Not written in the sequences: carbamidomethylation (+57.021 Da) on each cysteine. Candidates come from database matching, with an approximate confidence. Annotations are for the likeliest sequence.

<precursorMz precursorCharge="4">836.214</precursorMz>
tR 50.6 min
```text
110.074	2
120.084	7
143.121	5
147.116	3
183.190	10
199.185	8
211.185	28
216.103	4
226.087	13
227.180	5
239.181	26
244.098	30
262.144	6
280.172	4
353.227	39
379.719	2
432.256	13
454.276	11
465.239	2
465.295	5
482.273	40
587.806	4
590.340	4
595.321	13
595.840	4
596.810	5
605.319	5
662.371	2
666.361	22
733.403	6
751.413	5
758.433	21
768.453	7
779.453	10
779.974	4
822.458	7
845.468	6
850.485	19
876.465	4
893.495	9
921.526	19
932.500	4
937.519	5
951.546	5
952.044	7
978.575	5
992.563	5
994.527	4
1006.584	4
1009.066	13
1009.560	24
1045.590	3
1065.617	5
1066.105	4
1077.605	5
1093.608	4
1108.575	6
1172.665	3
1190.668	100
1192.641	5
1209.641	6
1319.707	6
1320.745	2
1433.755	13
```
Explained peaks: 147.12 is y1 +K, 262.14 is y2 +D, 432.26 is y4 +GL, 595.32 is y5 +Y, 666.36 is y6 +A, 850.49 is y8 +AI, 921.53 is y9 +A, 992.56 is y10 +A, 1093.61 is y11 +T, 1190.67 is y12 +P, 595.84 is y12++, 1319.71 is y13 +E, 1433.76 is y14 +N, 226.09 is b2-NH3
Assignment: (+43.01)-QATKDAGTITGLNVLRIINEPTAAAIAYGLDK
Match confidence: 60%
Could also be: none
Observed mass: 3340.827 Da

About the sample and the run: Organism: Homo sapiens. The digesting enzyme was trypsin. The fragments were produced by HCD.